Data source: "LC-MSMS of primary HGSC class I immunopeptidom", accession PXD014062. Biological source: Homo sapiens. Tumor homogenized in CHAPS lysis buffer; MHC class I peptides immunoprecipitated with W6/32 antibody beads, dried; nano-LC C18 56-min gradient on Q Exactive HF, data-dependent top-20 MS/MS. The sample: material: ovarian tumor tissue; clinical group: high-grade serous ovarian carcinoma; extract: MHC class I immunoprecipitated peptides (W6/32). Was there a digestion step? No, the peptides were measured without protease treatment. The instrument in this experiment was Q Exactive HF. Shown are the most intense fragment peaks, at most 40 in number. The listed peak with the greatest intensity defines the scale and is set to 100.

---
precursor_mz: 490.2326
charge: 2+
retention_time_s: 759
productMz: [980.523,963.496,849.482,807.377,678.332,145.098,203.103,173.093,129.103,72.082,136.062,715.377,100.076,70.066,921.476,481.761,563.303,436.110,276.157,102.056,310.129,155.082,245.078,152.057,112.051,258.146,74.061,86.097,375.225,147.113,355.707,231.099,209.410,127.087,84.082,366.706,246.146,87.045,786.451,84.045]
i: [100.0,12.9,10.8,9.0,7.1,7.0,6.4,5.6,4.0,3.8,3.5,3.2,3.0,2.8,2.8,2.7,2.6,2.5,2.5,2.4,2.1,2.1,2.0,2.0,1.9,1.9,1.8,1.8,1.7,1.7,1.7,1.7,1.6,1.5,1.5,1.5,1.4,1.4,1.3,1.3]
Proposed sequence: ATEDTSVEK [high]
PTMs: none
Formula: C39H66N10O19
Theoretical neutral mass: 978.4506 Da
Mass error: +0.1 ppm
Bonds covered: 6 of 8
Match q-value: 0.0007
Protein: Ubiquitin-associated domain-containing protein 1 (UBAC1, Q9BSL1)
Residues: 30-38
Neutral mass: 978.451 Da
Order taken from the database: A1-T2, T5-S6
Explained peaks: y7 807.377 | y6 678.332 | a2 145.098 | b2 173.093 | y1-18 129.103 | immonium V 72.082 | y5 563.303 | y2 276.157 | immonium E 102.056 | b2-18 155.082 | y2-18 258.146 | immonium T 74.061 | y3 375.225 | y1 147.113 | immonium K-17 84.082 | immonium E-18 84.045